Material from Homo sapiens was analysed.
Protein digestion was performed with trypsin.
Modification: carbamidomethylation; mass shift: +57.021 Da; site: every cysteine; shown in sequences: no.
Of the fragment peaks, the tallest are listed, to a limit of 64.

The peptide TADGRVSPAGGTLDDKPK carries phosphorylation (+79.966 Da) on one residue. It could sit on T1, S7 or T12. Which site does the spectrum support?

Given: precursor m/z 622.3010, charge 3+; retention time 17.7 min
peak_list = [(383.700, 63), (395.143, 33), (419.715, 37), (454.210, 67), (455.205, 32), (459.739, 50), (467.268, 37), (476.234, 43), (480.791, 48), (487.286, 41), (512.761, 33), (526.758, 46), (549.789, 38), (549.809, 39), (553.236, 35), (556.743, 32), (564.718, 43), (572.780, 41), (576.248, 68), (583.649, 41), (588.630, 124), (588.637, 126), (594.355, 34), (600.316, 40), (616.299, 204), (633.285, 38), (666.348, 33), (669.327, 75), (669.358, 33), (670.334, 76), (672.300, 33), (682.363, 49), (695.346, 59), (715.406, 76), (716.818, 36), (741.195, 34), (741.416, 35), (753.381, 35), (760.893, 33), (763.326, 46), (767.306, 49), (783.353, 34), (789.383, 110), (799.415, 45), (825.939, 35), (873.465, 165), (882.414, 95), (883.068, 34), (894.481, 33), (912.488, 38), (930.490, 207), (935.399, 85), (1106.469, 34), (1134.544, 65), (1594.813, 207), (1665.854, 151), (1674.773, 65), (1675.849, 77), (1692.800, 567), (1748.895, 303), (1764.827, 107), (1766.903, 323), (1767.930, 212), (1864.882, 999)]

The modification sits at S7, so the peptide is TADGRVS(+79.97)PAGGTLDDKPK. On the basis of y8 at 873.465, y9 at 930.490 and b9 at 935.399, the site that fits is S7, not T12. Compatible with y15++ at 789.383, y17++ at 882.414 and y16 at 1692.800: S7. Not compatible: T1.

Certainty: 0.99
Fragment matches: y4 487.286; y6 715.406; y8 873.465; y9 930.490; y11++ 549.789; y12++ 633.285; y15++ 789.383; y16 1692.800; y17++ 882.414; b6 600.316; b7 767.306; b9 935.399; y7-NH3 799.415; y9-H2O 912.488; y16-H3PO4 1594.813; y16-H2O 1674.773; y17-H3PO4 1665.854; b7-H3PO4 669.327; b8-H3PO4++ 383.700; b11-H3PO4++ 476.234; b12-H3PO4++ 526.758; prec-H2O+++ 616.299; prec 1864.882